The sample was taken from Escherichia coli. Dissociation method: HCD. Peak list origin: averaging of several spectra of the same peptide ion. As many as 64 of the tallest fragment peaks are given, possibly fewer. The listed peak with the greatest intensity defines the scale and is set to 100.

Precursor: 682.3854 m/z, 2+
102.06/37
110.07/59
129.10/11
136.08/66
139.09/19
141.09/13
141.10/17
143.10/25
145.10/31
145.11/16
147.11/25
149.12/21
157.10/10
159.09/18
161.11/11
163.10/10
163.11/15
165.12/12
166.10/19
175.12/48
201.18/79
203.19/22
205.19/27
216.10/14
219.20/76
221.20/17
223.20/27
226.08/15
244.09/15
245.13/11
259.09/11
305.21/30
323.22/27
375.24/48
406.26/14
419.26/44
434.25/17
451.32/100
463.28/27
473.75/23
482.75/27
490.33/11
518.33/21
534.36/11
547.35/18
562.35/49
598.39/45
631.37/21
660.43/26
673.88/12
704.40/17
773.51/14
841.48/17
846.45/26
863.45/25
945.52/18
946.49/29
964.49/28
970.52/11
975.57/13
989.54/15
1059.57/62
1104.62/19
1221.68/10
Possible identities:
1. [iTRAQ8plex]-NVWLGDISR | 99%
Matched intensity: 19%
Ion assignments: 159.09 is immonium W, 175.12 is y1+, 245.13 is y2-NH3+, 305.21 is whole tag, 375.24 is y3+, 419.26 is b1+, 490.33 is a2+, 518.33 is b2+, 673.88 is prec-NH3++, 704.40 is b3+, 846.45 is y7+, 945.52 is y8+, 989.54 is b6+